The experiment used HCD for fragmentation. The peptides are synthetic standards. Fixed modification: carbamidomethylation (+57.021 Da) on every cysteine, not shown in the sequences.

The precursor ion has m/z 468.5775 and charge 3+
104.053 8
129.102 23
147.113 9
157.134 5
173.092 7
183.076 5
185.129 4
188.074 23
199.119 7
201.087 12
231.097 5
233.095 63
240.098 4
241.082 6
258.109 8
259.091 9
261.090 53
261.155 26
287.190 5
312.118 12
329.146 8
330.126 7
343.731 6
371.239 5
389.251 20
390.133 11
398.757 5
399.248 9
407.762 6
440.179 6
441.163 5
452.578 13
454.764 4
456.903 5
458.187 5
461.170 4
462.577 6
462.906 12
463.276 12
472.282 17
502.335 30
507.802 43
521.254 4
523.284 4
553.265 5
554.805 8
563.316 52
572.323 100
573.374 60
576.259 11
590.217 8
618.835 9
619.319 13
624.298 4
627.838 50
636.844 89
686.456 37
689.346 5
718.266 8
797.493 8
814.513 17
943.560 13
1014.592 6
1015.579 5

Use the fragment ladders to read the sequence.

Charge 3+ and m/z 468.5775 put the neutral mass of the precursor at 1402.711 Da.

With water plus a proton (19.018) as the starting point, the y ladder from the C-terminus reads:
y1 147.113: +128.095 = K
y? 261.155: +114.042 = possibly N, or G + G
y? 389.251: +128.096 = K
y? 502.335: +113.084 = L/I
y? 573.374: +71.039 = A
y? 686.456: +113.082 = L/I
y? 814.513: +128.057 = Q
y? 943.560: +129.047 = E
y? 1014.592: +71.032 = A
What remains between the final y ion and the whole peptide (MH+)? 389.13 = a stretch that the mass alone does not identify

We read the b series from the N-terminus, starting from a proton (1.007):
b2 261.090: +260.083 = possibly E + M
b3 390.133: +129.043 = E
b4 461.170: +71.037 = A
b5 590.217: +129.047 = E
b6 718.266: +128.049 = Q

That gives <gap 260.083>EAEQLALK<gap 114.042>K; these steps do not settle the rest. Mass does not tell L from I, so L stands for either.

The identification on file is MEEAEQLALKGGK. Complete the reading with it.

260.083: ME, 260.083 by calculation
114.042: GG, 114.043 by calculation
Total: 1402.713 Da calculated, 1402.711 Da from the precursor.

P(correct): 0.99
Peaks accounted for:
ion	m/z
immonium M	104.053
y1-H2O	129.102
y1	147.113
int(LA-CO)	157.134
int(EA-CO)	173.092
int(EA-H2O)	183.076
int(LA)	185.129
int(EA)	201.087
int(EE-CO)	231.097
a2	233.095
int(EQ-H2O)	240.098
int(EE-H2O)	241.082
int(EQ)	258.109
int(EE)	259.091
b2	261.090
y3	261.155
y6++	287.190
int(AEQ)	329.146
y7++	343.731
y4-H2O	371.239
y4	389.251
b3	390.133
y8-NH3++	399.248
y8++	407.762
int(EAEQ)	458.187
b4	461.170
precursor-H2O+++	462.577
precursor-NH3+++	462.906
y9-H2O++	463.276
y9++	472.282
y5	502.335
y10++	507.802
y11-H2O++	563.316
y11++	572.323
y6	573.374
b5	590.217
y12-H2O++	627.838
y12++	636.844
y7	686.456
b6	718.266
y8-NH3	797.493
y8	814.513
y9	943.560
y10	1014.592